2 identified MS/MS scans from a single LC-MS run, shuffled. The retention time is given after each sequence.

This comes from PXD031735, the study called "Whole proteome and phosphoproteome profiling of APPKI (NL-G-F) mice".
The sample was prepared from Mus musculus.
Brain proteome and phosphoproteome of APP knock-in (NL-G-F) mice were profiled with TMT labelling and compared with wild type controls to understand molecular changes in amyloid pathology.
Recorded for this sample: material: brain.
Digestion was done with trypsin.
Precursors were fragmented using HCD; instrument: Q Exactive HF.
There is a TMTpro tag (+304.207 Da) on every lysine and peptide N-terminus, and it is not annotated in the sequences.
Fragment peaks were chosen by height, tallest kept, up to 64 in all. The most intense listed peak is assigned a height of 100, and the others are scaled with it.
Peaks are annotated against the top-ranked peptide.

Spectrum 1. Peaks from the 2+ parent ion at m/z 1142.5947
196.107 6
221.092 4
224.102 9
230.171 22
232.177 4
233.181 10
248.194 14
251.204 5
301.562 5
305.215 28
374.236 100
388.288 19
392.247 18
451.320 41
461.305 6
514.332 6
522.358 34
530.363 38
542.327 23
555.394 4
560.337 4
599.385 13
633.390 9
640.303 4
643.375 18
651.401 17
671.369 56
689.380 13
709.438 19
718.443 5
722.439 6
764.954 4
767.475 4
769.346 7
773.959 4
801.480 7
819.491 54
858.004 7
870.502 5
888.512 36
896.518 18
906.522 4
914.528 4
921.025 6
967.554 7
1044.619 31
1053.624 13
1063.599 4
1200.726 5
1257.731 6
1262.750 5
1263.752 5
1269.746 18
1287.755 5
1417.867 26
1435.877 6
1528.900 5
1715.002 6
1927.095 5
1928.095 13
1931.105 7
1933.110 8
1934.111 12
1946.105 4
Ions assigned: 305.215 [cleaved tag] | 451.320 [y(1)] | 522.358 [y(2)] | 542.327 [b(3)-H3PO4] | 633.390 [y(3)-H2O] | 640.303 [b(3)] | 651.401 [y(3)] | 671.369 [b(4)-H3PO4] | 709.438 [y(8)-H3PO4 2+] | 722.439 [y(4)] | 769.346 [b(4)] | 773.959 [y(9)-H3PO4 2+] | 801.480 [y(5)-H2O] | 819.491 [y(5)] | 858.004 [y(11)-H3PO4 2+] | 888.512 [y(6)-H3PO4] | 1200.726 [b(6)-H3PO4] | 1417.867 [y(8)-H3PO4] | 1715.002 [y(11)-H3PO4]
First choice: S[Phospho]PAEPKS[Phospho]PAEAK [confident, 99%]
RT: 41.0 min

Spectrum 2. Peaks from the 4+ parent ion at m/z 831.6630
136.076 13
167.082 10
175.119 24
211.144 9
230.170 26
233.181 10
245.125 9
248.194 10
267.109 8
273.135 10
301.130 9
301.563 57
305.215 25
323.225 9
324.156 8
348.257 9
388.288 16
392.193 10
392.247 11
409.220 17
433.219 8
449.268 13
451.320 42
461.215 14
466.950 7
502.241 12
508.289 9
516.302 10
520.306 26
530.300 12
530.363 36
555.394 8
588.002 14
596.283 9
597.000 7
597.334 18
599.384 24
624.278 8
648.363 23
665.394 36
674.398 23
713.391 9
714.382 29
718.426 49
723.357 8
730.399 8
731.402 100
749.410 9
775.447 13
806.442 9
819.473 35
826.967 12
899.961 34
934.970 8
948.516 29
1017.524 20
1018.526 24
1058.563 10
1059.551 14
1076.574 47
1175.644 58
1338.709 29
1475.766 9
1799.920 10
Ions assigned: 136.076 [immonium Y] | 175.119 [y(1)] | 211.144 [int. PL] | 245.125 [y(2)-NH3] | 267.109 [int. EH] | 273.135 [int. HY-CO] | 301.130 [int. HY] | 305.215 [cleaved tag] | 324.156 [int. PPE] | 392.193 [y(3)-NH3] | 392.247 [b(1)] | 409.220 [y(3)] | 449.268 [b(2)] | 461.215 [int. PPEH] | 508.289 [y(4)] | 520.306 [b(3)] | 530.363 [int. PK] | 624.278 [int. PPEHY] | 648.363 [b(4)] | 714.382 [b(8)-H3PO4 2+] | 718.426 [y(6)] | 731.402 [b(5)-H3PO4] | 819.473 [y(7)] | 899.961 [y(15) 2+] | 948.516 [y(8)] | 1058.563 [y(9)-H2O] | 1059.551 [y(9)-NH3] | 1076.574 [y(9)] | 1175.644 [y(10)] | 1338.709 [y(11)] | 1475.766 [y(12)]
First choice: SGAQT[Phospho]PKS[Phospho]PPEHYVQETPLVFSR [confident, 99%]
RT: 99.0 min